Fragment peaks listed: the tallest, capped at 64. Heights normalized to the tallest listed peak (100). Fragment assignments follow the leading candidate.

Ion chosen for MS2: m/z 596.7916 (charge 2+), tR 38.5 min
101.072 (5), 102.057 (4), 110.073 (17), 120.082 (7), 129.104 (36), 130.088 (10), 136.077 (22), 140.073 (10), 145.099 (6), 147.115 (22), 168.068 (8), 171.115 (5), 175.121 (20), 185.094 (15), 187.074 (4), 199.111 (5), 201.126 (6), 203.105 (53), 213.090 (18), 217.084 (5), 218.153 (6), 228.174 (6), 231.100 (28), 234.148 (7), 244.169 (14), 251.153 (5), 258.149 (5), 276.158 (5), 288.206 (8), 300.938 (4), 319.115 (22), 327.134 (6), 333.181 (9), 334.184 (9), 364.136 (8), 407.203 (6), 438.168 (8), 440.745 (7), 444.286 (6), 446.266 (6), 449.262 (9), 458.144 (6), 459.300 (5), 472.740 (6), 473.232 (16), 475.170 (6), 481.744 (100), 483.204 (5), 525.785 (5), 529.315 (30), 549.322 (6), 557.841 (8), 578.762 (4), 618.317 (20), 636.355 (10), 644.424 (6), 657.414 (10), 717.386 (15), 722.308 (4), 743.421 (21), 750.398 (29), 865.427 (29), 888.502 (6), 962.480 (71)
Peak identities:
- 102.057: Imm-E
- 120.082: Imm-F
- 175.121: y1
- 203.105: a2
- 213.090: b2-H2O
- 231.100: b2
- 288.206: y2
- 327.134: int. PDN
- 472.740: y8-H2O²⁺
- 473.232: y8-NH3²⁺
- 481.744: y8²⁺
- 549.322: y4
- 636.355: y5
- 750.398: y6
- 865.427: y7
- 962.480: y8
Likeliest peptide: TEPDNSNFLR, probability 99%
Modified residues: none
Molecular formula: C50H77N15O19
Theoretical neutral mass: 1191.5520 Da
Matched intensity: 47%
Backbone bonds with an ion: 7 of 9
Observed mass: 1191.569 Da

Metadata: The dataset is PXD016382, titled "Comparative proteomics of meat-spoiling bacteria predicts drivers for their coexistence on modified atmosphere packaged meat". Experimental condition: material: bacterial cells; medium: meat simulation medium; time: exponential growth phase. For digestion, trypsin was used. Spectra were recorded on Q Exactive HF-X using HCD fragmentation.